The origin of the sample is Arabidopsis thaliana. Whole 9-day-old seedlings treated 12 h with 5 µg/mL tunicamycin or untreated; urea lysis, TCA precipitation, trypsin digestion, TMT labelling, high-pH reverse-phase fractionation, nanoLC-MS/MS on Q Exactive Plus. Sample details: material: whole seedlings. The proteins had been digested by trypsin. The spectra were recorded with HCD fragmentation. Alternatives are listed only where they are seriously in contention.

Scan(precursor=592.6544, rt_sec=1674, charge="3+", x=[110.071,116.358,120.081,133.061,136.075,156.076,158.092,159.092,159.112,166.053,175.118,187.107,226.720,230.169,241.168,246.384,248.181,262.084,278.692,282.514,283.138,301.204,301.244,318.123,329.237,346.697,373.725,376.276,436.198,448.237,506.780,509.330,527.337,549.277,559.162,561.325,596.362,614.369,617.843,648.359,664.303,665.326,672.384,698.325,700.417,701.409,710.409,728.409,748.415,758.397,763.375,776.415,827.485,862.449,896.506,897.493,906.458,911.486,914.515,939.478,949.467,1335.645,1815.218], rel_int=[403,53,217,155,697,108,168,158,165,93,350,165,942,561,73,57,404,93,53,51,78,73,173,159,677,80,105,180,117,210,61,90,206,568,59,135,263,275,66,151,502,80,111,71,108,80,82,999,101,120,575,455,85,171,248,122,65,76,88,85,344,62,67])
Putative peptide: (+229.16)-VPTSNVSVVDLTC(+57.02)R, probability 0.99
PTMs: a TMT 6/10/11-plex tag on the N-terminus and carbamidomethylation on C13
Calculated mass: 1774.9450 Da
Explained intensity: 56%
Precursor neutral mass: 1774.941 Da
Identified fragments: 175.118 -> y1 +R; 436.198 -> y3 +TC(+57.02); 549.277 -> y4 +L; 664.303 -> y5 +D; 763.375 -> y6 +V; 862.449 -> y7 +V; 949.467 -> y8 +S; 329.237 -> b1 +(+229.16)-V; 527.337 -> b3 +PT; 614.369 -> b4 +S; 728.409 -> b5 +N; 827.485 -> b6 +V; 914.515 -> b7 +S; 158.092 -> y1-NH3; 318.123 -> y2-NH3; 509.330 -> b3-H2O; 596.362 -> b4-H2O; 710.409 -> b5-H2O; 896.506 -> b7-H2O; 897.493 -> b7-NH3; 301.244 -> a1; 700.417 -> a5; 159.112 -> VS-CO internal; 187.107 -> VS internal; 262.084 -> TC(+57.02) internal; 230.169 -> whole tag; 701.409 -> a5 13C